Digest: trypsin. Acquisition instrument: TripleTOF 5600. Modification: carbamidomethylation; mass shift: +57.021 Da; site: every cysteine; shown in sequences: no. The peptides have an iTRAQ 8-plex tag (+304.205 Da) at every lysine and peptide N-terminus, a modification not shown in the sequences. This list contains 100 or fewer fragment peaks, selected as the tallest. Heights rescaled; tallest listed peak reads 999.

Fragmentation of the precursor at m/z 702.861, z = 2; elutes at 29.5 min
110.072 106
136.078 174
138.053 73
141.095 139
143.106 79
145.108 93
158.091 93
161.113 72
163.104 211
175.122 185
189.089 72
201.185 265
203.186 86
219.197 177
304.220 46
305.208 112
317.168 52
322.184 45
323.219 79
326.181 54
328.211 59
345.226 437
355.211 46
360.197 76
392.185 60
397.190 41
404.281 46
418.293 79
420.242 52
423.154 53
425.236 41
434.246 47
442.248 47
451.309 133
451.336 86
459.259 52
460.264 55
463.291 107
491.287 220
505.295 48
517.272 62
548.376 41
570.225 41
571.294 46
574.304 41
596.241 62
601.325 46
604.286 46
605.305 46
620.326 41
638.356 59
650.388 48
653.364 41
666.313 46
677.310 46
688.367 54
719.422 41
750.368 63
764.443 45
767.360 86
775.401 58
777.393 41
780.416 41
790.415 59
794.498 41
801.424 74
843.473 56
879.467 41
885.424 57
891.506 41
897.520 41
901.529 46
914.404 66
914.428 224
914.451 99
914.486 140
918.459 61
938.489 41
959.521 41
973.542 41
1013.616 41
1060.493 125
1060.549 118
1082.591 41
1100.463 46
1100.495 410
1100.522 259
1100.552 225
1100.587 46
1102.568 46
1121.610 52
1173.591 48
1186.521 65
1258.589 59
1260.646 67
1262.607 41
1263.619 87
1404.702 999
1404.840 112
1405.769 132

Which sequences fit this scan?
WFYSGDIGR (prob. 0.99)

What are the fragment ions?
{"136.08": "immonium Y", "158.09": "y1-NH3", "175.12": "y1", "345.23": "y3", "442.25": "y4-H2O", "463.29": "a1", "491.29": "b1", "517.27": "y5", "638.36": "b2", "767.36": "y7", "801.42": "b3", "914.43": "y8", "1060.49": "b6", "1173.59": "b7"}